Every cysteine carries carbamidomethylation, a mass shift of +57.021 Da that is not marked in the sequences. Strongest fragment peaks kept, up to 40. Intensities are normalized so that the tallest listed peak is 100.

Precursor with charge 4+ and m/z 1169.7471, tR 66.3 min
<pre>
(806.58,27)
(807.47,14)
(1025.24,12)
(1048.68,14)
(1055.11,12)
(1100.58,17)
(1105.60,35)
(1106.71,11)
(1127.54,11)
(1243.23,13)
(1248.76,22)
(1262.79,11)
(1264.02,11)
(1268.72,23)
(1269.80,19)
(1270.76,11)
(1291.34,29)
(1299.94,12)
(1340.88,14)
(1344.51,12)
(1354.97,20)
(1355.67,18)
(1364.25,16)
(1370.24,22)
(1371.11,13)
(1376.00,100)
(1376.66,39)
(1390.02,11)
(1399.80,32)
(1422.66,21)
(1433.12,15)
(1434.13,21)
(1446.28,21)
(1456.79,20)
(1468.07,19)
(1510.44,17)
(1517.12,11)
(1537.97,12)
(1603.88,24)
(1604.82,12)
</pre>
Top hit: MFTTAPDQVDKEDEDFQESNKM(ox)HSMN(deam)GFMYGNQPGLTMCK
Estimated probability: 20%
Alternative assignments: MFTTAPDQVDKEDEDFQESNKMHSM(ox)N(deam)GFMYGNQPGLTMCK 20%; M(ox)FTTAPDQVDKEDEDFQESNKMHSMN(deam)GFMYGNQPGLTMCK 10%; MFTTAPDQVDKEDEDFQESNKM(ox)HSMNGFMYGNQPGLTMCK selected as M+1 10%
Neutral mass: 4674.959 Da
Annotated peaks for the leading candidate:
<pre>
(806.58,27) "y7"
(807.47,14) "y7 isotope"
(1025.24,12) "n/a"
(1048.68,14) "y9"
(1055.11,12) "n/a"
(1100.58,17) "n/a"
(1105.60,35) "y10"
(1106.71,11) "n/a"
(1127.54,11) "n/a"
(1243.23,13) "n/a"
(1248.76,22) "n/a"
(1262.79,11) "n/a"
(1264.02,11) "n/a"
(1268.72,23) "y11"
(1269.80,19) "y11 isotope"
(1270.76,11) "n/a"
(1291.34,29) "b33+++"
(1299.94,12) "n/a"
(1340.88,14) "n/a"
(1344.51,12) "n/a"
(1354.97,20) "n/a"
(1355.67,18) "n/a"
(1364.25,16) "n/a"
(1370.24,22) "n/a"
(1371.11,13) "n/a"
(1376.00,100) "y35+++"
(1376.66,39) "n/a"
(1390.02,11) "n/a"
(1399.80,32) "y12"
(1422.66,21) "n/a"
(1433.12,15) "y37+++"
(1434.13,21) "n/a"
(1446.28,21) "n/a"
(1456.79,20) "n/a"
(1468.07,19) "n/a"
(1510.44,17) "n/a"
(1517.12,11) "n/a"
(1537.97,12) "n/a"
(1603.88,24) "y14"
(1604.82,12) "y14 isotope"
</pre>

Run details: The sample was sourced from Homo sapiens. The sample: material: blood plasma, immunodepleted of 14 abundant proteins. The digest was prepared with trypsin. Instrument and fragmentation method: LTQ Orbitrap Elite, CID. Fragment masses are of low resolution, good to about 0.5 m/z.